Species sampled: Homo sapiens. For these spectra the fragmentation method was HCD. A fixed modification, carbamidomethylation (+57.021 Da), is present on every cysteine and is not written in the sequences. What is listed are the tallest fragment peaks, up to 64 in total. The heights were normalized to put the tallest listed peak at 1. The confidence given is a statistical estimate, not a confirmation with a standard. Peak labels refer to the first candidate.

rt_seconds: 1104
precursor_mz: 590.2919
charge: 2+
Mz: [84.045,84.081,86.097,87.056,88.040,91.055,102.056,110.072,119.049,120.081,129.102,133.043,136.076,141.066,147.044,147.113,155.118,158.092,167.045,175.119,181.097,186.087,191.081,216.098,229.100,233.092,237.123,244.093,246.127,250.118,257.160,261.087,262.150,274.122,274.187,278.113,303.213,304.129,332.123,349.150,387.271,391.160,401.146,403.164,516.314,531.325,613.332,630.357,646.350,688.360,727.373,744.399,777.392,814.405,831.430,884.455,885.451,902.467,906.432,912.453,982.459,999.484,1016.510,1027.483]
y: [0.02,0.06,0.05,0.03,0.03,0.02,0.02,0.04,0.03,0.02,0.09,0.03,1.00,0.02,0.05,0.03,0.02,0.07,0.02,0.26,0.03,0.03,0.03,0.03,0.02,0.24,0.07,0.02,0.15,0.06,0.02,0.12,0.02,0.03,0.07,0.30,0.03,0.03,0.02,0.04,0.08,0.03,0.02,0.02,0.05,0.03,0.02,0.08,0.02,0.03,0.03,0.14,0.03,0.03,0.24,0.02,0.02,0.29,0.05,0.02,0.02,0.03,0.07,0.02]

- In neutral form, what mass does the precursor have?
  (m/z − 1.00728) × 2 = 1178.569 Da.

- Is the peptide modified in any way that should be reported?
  Negative.

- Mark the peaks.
  175.119 y1+ | 274.187 y2+ | 387.271 y3+ | 516.314 y4+ | 630.357 y5+ | 744.399 y6+ | 831.430 y7+ | 902.467 y8+ | 1016.510 y9+ | 278.113 b2+ | 349.150 b3+ | 158.092 y1-NH3+ | 257.160 y2-NH3+ | 613.332 y5-NH3+ | 727.373 y6-NH3+ | 814.405 y7-NH3+ | 884.455 y8-H2O+ | 999.484 y9-NH3+ | 261.087 b2-NH3+ | 332.123 b3-NH3+ | 250.118 a2+ | 186.087 NA internal | 216.098 NE-CO internal | 244.093 NE internal | 84.045 imm E-H2O | 86.097 imm L/I | 87.056 imm N | 102.056 imm E | 136.076 imm Y

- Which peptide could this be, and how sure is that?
  YNASNNELVR (0.99)

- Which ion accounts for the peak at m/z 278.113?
  That peak, m/z 278.113, is b2+: the first 2 residues (YN), charge 1+.

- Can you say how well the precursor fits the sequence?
  The error is +1.1 ppm relative to the theoretical m/z of 590.2913.

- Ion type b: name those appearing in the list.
  b2 and b3.